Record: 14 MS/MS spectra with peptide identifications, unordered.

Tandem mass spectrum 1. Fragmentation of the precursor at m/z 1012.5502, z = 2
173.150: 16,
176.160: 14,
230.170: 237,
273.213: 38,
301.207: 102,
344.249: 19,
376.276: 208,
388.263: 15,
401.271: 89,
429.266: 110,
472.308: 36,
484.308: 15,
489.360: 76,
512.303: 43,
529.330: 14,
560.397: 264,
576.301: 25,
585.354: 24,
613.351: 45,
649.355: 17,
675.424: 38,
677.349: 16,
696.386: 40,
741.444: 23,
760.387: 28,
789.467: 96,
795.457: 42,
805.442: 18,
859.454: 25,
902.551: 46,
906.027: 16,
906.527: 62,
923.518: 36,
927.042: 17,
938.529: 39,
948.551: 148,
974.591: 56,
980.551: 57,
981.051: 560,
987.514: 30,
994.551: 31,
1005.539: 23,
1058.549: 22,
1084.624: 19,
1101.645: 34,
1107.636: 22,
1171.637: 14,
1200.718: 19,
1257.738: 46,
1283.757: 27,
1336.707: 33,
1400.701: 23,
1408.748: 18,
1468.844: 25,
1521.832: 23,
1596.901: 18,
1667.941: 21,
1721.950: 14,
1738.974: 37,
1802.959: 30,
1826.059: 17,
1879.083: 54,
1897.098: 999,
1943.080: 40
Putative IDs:
- [TMT6plex]-AQM[Oxidation]TM[Oxidation]VQAINDALK[TMT6plex] - 99%
Chemical formula: C80[13C]8H152N20[15N]2O27S2; Monoisotopic mass: 2023.0848 Da
Labelled peaks: intact tag 230.170 | a1 273.213 | b1 301.207 | y1 376.276 | a2 401.271 | b2 429.266 | y2 489.360 | b3-CH4SO 512.303 | y3 560.397 | b3 576.301 | b4-CH4SO 613.351 | a4 649.355 | y4 675.424 | b4 677.349 | b5-CH4SO 760.387 | y5 789.467 | b6-CH4SO 859.454 | y6 902.551 | prec-CH4SO²⁺ 980.551 | b7-CH4SO 987.514 | b8-CH4SO 1058.549 | y8-NH3 1084.624 | y8 1101.645 | b9-CH4SO 1171.637 | y9 1200.718 | y10-CH4SO 1283.757 | b11-CH4SO 1400.701

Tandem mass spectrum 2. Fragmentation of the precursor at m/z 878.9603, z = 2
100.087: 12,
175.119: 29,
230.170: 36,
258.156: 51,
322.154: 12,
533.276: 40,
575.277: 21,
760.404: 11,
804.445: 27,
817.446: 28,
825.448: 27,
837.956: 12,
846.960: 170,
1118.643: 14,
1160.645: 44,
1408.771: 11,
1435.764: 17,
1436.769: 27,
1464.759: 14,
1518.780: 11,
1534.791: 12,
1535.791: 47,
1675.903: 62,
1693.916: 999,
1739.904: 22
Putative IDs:
- [TMT6plex]-STDK[TMT6plex]VESTEM[Oxidation]R - 85%
Chemical formula: C66[13C]8H127N17[15N]2O27S; Monoisotopic mass: 1755.9079 Da
Labelled peaks: y1 175.119 | intact tag 230.170 | y2-CH4SO 258.156 | y2 322.154 | b3 533.276 | y5-CH4SO 575.277 | prec-CH4SO²⁺ 846.960 | b6 1118.643 | y8-CH4SO 1160.645 | b9 1435.764 | b9 M+1 1436.769

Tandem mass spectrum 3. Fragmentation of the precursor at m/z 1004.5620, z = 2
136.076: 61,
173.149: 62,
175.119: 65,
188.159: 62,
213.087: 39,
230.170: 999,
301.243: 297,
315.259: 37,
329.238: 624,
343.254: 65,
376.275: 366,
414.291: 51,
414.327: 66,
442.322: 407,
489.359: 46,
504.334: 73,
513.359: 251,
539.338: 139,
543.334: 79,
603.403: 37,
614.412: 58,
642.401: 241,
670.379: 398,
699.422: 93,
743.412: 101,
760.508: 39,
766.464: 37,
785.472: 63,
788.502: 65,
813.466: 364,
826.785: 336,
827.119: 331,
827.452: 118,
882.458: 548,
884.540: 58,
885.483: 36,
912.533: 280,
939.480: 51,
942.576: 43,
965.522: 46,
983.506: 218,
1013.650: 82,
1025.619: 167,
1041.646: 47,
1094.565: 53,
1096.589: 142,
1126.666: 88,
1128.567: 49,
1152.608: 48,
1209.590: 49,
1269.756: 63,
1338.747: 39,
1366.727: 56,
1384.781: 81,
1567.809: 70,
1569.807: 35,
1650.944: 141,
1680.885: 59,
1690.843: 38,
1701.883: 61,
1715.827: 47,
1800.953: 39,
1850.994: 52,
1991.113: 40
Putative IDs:
- [TMT6plex]-VIAEGNVITPDMYK[TMT6plex] - 99%
Chemical formula: C85[13C]8H152N18[15N]2O26S; Monoisotopic mass: 2007.1116 Da
Labelled peaks: immonium Y 136.076 | int(PD) 213.087 | intact tag 230.170 | a1 301.243 | b1 329.238 | y1 376.275 | a2 414.327 | b2 442.322 | b3 513.359 | y2 539.338 | b4 642.401 | y3 670.379 | b5 699.422 | a6 785.472 | b6 813.466 | y5 882.458 | a7 884.540 | b7 912.533 | y6 983.506 | b8 1025.619 | y7 1096.589 | b9 1126.666 | b11 1338.747 | y10 1366.727

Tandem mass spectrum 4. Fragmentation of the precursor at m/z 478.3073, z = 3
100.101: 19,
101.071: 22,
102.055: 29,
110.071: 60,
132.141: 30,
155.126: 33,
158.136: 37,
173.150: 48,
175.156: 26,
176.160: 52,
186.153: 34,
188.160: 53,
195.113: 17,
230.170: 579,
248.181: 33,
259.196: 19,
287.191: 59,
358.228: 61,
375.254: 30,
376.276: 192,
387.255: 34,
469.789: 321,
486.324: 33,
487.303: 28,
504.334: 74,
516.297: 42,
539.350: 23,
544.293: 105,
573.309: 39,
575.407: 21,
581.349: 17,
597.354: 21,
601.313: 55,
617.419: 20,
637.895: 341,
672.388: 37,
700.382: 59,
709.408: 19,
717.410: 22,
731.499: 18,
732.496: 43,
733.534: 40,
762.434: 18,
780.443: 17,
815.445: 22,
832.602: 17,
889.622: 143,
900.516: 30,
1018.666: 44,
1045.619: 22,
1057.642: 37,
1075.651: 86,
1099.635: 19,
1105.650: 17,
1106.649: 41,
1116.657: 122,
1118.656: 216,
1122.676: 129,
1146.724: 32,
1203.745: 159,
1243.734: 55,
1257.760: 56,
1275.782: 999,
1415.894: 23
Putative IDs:
- [TMT6plex]-GQEGVK[TMT6plex]K[TMT6plex] - 99%
Chemical formula: C55[13C]12H116N13[15N]3O17; Monoisotopic mass: 1431.9018 Da
Labelled peaks: immonium Q 101.071 | immonium E 102.055 | intact tag 230.170 | a1 259.196 | b1 287.191 | y1 376.276 | a2 387.255 | a3 516.297 | b3 544.293 | b4 601.313 | a5 672.388 | b5 700.382 | y2 733.534 | y3 832.602 | y4 889.622 | y5 1018.666 | b6 1057.642 | y6 1146.724

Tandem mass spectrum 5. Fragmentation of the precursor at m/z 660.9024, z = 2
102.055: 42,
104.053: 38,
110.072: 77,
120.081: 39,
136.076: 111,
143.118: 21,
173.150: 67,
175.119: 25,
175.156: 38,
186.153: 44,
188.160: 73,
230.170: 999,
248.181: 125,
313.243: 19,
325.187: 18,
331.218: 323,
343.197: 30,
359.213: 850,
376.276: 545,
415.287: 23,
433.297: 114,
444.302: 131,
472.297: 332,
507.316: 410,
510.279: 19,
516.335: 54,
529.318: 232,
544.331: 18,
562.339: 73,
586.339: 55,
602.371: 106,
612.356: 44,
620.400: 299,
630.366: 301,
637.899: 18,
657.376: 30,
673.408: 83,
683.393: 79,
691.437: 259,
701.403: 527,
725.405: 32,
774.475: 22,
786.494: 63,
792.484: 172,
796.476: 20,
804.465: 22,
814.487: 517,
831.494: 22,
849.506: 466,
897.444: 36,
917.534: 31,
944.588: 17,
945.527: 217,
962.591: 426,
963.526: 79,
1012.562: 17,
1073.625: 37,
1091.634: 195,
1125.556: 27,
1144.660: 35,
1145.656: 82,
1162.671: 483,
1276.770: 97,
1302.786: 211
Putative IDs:
- [TMT6plex]-ELGTALMK[TMT6plex] - 99%
Chemical formula: C53[13C]8H107N11[15N]2O16S; Monoisotopic mass: 1319.7889 Da
Labelled peaks: immonium E 102.055 | immonium M 104.053 | intact tag 230.170 | a1 331.218 | int(LGTA) 343.197 | b1 359.213 | y1 376.276 | a2 444.302 | b2 472.297 | y2 507.316 | b3 529.318 | a4 602.371 | b4-H2O 612.356 | y3 620.400 | b4 630.366 | a5 673.408 | b5-H2O 683.393 | y4 691.437 | b5 701.403 | y5-H2O 774.475 | a6 786.494 | y5 792.484 | b6-H2O 796.476 | b6 814.487 | y6-H2O 831.494 | y6 849.506 | a7 917.534 | y7-H2O 944.588 | b7 945.527 | y7 962.591

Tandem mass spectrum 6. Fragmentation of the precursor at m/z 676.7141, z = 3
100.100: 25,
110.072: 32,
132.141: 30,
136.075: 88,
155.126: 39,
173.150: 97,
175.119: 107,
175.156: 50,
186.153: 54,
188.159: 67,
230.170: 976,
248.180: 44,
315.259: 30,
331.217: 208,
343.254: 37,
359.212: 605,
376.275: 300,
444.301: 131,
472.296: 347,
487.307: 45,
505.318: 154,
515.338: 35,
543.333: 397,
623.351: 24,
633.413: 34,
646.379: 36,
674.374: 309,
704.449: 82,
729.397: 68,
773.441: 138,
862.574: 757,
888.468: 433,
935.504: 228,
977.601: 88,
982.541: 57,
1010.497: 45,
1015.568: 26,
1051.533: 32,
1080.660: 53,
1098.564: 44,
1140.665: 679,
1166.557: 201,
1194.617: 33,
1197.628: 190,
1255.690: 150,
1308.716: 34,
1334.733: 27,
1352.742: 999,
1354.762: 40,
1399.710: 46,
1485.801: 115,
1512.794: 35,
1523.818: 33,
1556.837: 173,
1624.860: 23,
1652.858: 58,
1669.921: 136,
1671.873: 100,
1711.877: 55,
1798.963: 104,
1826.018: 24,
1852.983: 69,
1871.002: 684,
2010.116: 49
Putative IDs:
- [TMT6plex]-EIAMVDYDK[TMT6plex]EK[TMT6plex] - 99%
Chemical formula: C82[13C]12H153N16[15N]3O27S; Monoisotopic mass: 2027.1218 Da
Labelled peaks: immonium Y 136.075 | intact tag 230.170 | a1 331.217 | b1 359.212 | y1 376.275 | a2 444.301 | b2 472.296 | y2-H2O 487.307 | y2 505.318 | a3 515.338 | b3 543.333 | a4 646.379 | b4 674.374 | b5 773.441 | y3 862.574 | b6 888.468 | y4 977.601 | b7 1051.533 | y5 1140.665 | b8 1166.557 | y6 1255.690 | y7 1354.762 | y8 1485.801 | b9 1523.818 | y9 1556.837 | a10 1624.860 | b10 1652.858 | y10 1669.921

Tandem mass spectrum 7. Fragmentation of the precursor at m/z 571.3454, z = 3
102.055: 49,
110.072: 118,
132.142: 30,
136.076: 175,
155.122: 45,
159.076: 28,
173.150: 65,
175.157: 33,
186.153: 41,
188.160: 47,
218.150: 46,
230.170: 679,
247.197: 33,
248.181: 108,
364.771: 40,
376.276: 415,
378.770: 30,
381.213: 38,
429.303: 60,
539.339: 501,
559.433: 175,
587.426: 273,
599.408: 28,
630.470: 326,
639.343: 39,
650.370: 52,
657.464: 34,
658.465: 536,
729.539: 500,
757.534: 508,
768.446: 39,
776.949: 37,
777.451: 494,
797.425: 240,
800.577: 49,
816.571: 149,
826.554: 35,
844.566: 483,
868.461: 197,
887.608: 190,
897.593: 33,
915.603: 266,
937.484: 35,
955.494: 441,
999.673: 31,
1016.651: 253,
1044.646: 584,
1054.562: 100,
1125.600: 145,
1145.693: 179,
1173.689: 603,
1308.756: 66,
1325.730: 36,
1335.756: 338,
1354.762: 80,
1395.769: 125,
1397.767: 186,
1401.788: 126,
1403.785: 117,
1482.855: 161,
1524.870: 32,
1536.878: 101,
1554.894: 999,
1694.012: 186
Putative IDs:
- [TMT6plex]-K[TMT6plex]AVSAEEYK[TMT6plex] - 99%
Chemical formula: C69[13C]12H133N14[15N]3O22; Monoisotopic mass: 1711.0125 Da
Labelled peaks: immonium E 102.055 | immonium Y 136.076 | int(SA) 159.076 | intact tag 230.170 | y1 376.276 | y2 539.339 | a1 559.433 | b1 587.426 | a2 630.470 | y3-H2O 650.370 | b2 658.465 | a3 729.539 | b3 757.534 | y4 797.425 | a4 816.571 | b4-H2O 826.554 | b4 844.566 | y5 868.461 | a5 887.608 | b5-H2O 897.593 | b5 915.603 | y6-H2O 937.484 | y6 955.494 | a6 1016.651 | b6 1044.646 | y7 1054.562 | y8 1125.600 | a7 1145.693 | b7 1173.689

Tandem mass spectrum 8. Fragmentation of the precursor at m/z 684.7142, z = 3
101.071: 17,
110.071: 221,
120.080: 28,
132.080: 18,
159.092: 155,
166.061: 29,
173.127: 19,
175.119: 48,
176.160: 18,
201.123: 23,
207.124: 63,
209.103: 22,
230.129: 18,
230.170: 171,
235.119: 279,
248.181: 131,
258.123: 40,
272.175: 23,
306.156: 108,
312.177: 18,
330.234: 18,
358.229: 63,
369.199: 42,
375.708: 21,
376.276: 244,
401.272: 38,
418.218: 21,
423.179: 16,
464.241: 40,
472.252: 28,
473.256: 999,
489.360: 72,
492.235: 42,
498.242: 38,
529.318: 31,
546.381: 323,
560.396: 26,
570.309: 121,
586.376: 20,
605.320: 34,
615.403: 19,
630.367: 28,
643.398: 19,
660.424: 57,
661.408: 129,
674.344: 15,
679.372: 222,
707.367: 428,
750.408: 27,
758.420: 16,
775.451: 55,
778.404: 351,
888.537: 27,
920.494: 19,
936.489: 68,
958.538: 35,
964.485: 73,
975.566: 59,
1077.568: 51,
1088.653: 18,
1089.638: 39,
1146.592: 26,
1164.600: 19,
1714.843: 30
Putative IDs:
- [TMT6plex]-QDPHAWLSLDNGIK[TMT6plex] - 99%
Chemical formula: C87[13C]8H148N22[15N]2O26; Monoisotopic mass: 2051.1206 Da
Labelled peaks: immonium Q 101.071 | immonium H 110.071 | immonium W 159.092 | int(LS-CO) 173.127 | int(LS) 201.123 | int(PH-CO) 207.124 | int(HA) 209.103 | int(AW-CO) 230.129 | intact tag 230.170 | int(PH) 235.119 | int(AW) 258.123 | int(PHA) 306.156 | a1 330.234 | b1 358.229 | y1 376.276 | b2 473.256 | y2 489.360 | int(PHAW) 492.235 | y3 546.381 | b3 570.309 | int(PHAWL) 605.320 | y4-NH3 643.398 | y4 660.424 | a4 679.372 | b4 707.367 | a5 750.408 | y5-NH3 758.420 | y5 775.451 | b5 778.404 | y6 888.537 | a6 936.489 | y7-NH3 958.538 | b6 964.485 | y7 975.566 | b7 1077.568 | y8 1088.653 | b8-H2O 1146.592 | b8 1164.600

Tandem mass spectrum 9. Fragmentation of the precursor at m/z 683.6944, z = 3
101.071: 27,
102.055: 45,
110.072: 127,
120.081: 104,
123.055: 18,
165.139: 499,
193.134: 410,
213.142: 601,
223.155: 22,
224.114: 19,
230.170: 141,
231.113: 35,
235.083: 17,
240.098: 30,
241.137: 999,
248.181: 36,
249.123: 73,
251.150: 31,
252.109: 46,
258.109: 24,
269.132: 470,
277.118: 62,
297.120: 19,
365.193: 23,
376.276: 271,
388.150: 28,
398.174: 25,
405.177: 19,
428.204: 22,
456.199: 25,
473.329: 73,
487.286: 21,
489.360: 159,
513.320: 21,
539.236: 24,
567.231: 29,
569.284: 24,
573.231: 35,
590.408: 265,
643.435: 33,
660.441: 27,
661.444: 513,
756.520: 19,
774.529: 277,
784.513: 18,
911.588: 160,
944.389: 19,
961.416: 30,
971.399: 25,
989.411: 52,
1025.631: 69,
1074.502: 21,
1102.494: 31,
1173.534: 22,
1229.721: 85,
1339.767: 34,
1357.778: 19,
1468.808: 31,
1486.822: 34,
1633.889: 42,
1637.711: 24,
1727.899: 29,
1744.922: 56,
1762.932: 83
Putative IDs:
- [Acetyl]-MLEFEQGFNHLATLK[TMT6plex] - 99%
Chemical formula: C91[13C]4H146N21[15N]O26S; Monoisotopic mass: 2048.0604 Da
Labelled peaks: immonium Q 101.071 | immonium E 102.055 | immonium H 110.072 | immonium F 120.081 | int(HL-CO) 223.155 | int(NH-CO) 224.114 | intact tag 230.170 | int(EQ-H2O) 240.098 | int(EF-CO) 249.123 | int(HL) 251.150 | int(NH) 252.109 | int(EQ) 258.109 | b2-H2O 269.132 | int(EF) 277.118 | int(NHL) 365.193 | y1 376.276 | b3-H2O 398.174 | int(FEQ) 405.177 | int(GFNH) 456.199 | y2 489.360 | y7²⁺ 513.320 | y3 590.408 | y4-H2O 643.435 | y4 661.444 | y5-H2O 756.520 | y5 774.529 | y6 911.588 | y7 1025.631 | y9 1229.721 | y10-H2O 1339.767 | y10 1357.778 | y11-H2O 1468.808 | y11 1486.822 | y12 1633.889 | y13-H2O 1744.922 | y13 1762.932

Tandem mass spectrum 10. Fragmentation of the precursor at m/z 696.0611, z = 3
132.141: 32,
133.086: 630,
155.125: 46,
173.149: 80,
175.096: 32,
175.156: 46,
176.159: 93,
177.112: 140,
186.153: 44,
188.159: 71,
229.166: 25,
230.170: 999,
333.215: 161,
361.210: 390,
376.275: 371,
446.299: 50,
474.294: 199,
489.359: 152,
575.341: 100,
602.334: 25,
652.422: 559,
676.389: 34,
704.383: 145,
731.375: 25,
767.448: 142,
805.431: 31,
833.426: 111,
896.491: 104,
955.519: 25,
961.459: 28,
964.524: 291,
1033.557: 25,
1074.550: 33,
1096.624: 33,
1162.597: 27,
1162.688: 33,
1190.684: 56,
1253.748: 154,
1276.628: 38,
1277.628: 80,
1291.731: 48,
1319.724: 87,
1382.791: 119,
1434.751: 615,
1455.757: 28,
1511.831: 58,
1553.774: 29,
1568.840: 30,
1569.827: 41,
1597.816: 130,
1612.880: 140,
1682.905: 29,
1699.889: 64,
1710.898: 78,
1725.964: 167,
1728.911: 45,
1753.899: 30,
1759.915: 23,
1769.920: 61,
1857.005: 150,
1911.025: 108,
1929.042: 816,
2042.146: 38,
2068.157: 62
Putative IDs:
- [TMT6plex]-MLTEEK[TMT6plex]EDYLK[TMT6plex] - 99%
Chemical formula: C85[13C]12H159N16[15N]3O28S; Monoisotopic mass: 2085.1636 Da
Labelled peaks: intact tag 230.170 | a1 333.215 | b1 361.210 | y1 376.275 | a2 446.299 | b2 474.294 | y2 489.359 | b3 575.341 | int(K[TMT6plex]ED) 602.334 | y3 652.422 | a4 676.389 | b4 704.383 | int(EK[TMT6plex]ED) 731.375 | y4 767.448 | a5 805.431 | b5 833.426 | y5 896.491 | a6 1162.688 | b6 1190.684 | y6 1253.748 | a7 1291.731 | b7 1319.724 | y7 1382.791 | b8 1434.751 | y8 1511.831 | a9 1569.827 | b9 1597.816 | y9 1612.880 | a10 1682.905 | b10 1710.898 | y10 1725.964

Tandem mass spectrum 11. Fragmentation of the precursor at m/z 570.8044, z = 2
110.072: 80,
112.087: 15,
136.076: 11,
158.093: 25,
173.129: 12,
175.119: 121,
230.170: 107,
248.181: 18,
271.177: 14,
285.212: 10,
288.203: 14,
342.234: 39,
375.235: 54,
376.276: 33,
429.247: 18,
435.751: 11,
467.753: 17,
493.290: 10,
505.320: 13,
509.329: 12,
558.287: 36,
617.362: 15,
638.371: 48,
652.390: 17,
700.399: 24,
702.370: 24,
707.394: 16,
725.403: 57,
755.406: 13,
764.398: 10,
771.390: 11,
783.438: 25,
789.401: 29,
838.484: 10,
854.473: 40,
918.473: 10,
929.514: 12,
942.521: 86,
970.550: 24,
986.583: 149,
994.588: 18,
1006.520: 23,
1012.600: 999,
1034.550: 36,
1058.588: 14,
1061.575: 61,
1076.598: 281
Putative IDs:
- [TMT6plex]-M[Oxidation]M[Oxidation]LESIR - 90%
Chemical formula: C44[13C]4H86N11[15N]O15S2; Monoisotopic mass: 1139.5882 Da
Labelled peaks: immonium R-NH3 112.087 | y1-NH3 158.093 | y1 175.119 | intact tag 230.170 | y2-NH3 271.177 | y2 288.203 | y3 375.235 | y5 617.362 | y6-CH4SO 700.399 | b4-CH4SO 702.370 | y6 764.398 | b5-CH4SO 789.401

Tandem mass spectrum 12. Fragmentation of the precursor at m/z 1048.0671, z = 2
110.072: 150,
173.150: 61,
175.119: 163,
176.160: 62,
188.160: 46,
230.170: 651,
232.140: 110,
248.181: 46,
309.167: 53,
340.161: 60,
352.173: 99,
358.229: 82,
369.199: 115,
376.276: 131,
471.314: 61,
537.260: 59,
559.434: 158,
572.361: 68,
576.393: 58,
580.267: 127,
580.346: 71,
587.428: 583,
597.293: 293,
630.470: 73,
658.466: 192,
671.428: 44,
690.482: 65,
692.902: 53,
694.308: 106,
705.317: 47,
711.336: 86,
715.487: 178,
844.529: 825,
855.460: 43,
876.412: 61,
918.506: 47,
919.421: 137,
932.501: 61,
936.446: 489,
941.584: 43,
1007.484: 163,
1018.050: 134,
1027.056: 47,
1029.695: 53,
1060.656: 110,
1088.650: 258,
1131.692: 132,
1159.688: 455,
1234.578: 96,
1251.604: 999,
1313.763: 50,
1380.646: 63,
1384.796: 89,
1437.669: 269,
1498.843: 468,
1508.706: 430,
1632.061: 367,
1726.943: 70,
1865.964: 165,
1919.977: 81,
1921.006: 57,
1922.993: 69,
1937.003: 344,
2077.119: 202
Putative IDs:
- [TMT6plex]-K[TMT6plex]AGEPFAPGANPMHGR - 99%
Chemical formula: C87[13C]8H149N25[15N]2O24S; Monoisotopic mass: 2094.1199 Da
Labelled peaks: immonium H 110.072 | y1 175.119 | intact tag 230.170 | y2 232.140 | int(PGAN) 340.161 | y3-NH3 352.173 | y3 369.199 | a1 559.434 | y5-NH3 580.267 | b1 587.428 | y5 597.293 | a2 630.470 | b2 658.466 | b10²⁺ 692.902 | y6-NH3 694.308 | y6 711.336 | b3 715.487 | b4 844.529 | b13-NH3²⁺ 855.460 | y9-NH3 919.421 | b14²⁺ 932.501 | y9 936.446 | b5 941.584 | y10 1007.484 | a6 1060.656 | b6 1088.650 | a7 1131.692 | b7 1159.688 | y12-NH3 1234.578 | y12 1251.604 | b9 1313.763 | y13 1380.646 | b10 1384.796 | y14 1437.669 | b11 1498.843 | y15 1508.706 | b13 1726.943 | b15 1921.006

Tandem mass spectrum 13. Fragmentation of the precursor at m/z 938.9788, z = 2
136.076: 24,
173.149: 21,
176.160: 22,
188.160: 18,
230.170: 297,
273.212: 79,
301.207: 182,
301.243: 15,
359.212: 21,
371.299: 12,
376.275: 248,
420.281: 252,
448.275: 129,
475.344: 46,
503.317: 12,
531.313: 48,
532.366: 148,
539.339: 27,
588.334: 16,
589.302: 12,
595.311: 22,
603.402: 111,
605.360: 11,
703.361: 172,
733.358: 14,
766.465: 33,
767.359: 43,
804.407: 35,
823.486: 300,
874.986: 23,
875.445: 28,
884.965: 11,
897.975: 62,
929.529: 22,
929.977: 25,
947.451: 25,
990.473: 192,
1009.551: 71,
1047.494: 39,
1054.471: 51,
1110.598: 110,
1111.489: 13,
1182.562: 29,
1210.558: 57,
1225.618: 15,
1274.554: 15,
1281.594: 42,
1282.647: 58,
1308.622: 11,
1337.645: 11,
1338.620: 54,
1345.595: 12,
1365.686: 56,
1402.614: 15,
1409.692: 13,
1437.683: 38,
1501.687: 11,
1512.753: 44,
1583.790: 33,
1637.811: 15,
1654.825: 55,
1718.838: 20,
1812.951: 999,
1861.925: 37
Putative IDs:
- [TMT6plex]-AFM[Oxidation]GDTADGYAGVK[TMT6plex] - 99%
Chemical formula: C77[13C]8H131N17[15N]2O26S; Monoisotopic mass: 1875.9442 Da
Labelled peaks: immonium Y 136.076 | intact tag 230.170 | a1 273.212 | b1 301.207 | y1 376.275 | a2 420.281 | b2 448.275 | y2 475.344 | b3-CH4SO 531.313 | y3 532.366 | b4-CH4SO 588.334 | b3 595.311 | y4 603.402 | b5-CH4SO 703.361 | y5 766.465 | b5 767.359 | b6-CH4SO 804.407 | y6 823.486 | b7-CH4SO 875.445 | prec-H2O²⁺ 929.977 | b8-CH4SO 990.473 | y8 1009.551 | b9-CH4SO 1047.494 | b8 1054.471 | y9 1110.598 | b9 1111.489 | b10-CH4SO 1210.558 | y10 1225.618 | b10 1274.554 | b11-CH4SO 1281.594 | y11 1282.647 | b12-CH4SO 1338.620 | b11 1345.595 | y12-CH4SO 1365.686 | b12 1402.614 | b13-CH4SO 1437.683 | b13 1501.687 | y13-CH4SO 1512.753

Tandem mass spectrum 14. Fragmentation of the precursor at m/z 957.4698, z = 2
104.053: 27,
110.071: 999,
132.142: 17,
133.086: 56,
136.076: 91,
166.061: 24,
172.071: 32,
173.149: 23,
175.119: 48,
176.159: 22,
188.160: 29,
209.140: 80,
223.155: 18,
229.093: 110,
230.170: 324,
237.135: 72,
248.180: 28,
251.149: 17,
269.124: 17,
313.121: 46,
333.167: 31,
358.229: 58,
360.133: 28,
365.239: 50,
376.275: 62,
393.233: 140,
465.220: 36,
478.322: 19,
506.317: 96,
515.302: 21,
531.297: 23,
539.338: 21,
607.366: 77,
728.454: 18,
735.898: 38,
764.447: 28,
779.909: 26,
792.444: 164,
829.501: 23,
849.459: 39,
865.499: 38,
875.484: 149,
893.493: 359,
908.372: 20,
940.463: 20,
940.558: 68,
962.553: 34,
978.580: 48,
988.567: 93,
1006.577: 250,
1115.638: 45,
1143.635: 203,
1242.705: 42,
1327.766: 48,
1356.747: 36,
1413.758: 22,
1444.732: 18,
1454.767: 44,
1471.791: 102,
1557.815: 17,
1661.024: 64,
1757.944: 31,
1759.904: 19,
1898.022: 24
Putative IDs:
- [TMT6plex]-YITGQTIHVNGGMYM - 90%
Chemical formula: C82[13C]4H133N20[15N]O24S2; Monoisotopic mass: 1912.9378 Da
Labelled peaks: immonium M 104.053 | immonium H 110.071 | immonium Y 136.076 | int(NG) 172.071 | int(HV-CO) 209.140 | int(IH-CO) 223.155 | int(NGG) 229.093 | intact tag 230.170 | int(HV) 237.135 | int(IH) 251.149 | y2 313.121 | int(NGGM) 360.133 | a1 365.239 | b1 393.233 | a2 478.322 | b2 506.317 | b3 607.366 | b12²⁺ 735.898 | a5 764.447 | b5 792.444 | a6 865.499 | b6-H2O 875.484 | b6 893.493 | y8 908.372 | a7 978.580 | b7-H2O 988.567 | b7 1006.577 | a8 1115.638 | b8 1143.635 | b9 1242.705 | b10 1356.747 | b11 1413.758

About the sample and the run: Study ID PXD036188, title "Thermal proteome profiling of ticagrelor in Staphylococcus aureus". The sample was sourced from Staphylococcus aureus. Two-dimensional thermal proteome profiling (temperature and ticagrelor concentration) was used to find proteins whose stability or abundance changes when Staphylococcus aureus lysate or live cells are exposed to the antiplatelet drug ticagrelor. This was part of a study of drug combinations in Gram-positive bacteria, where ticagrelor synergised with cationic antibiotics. Protease: trypsin. Spectrometer: Q Exactive.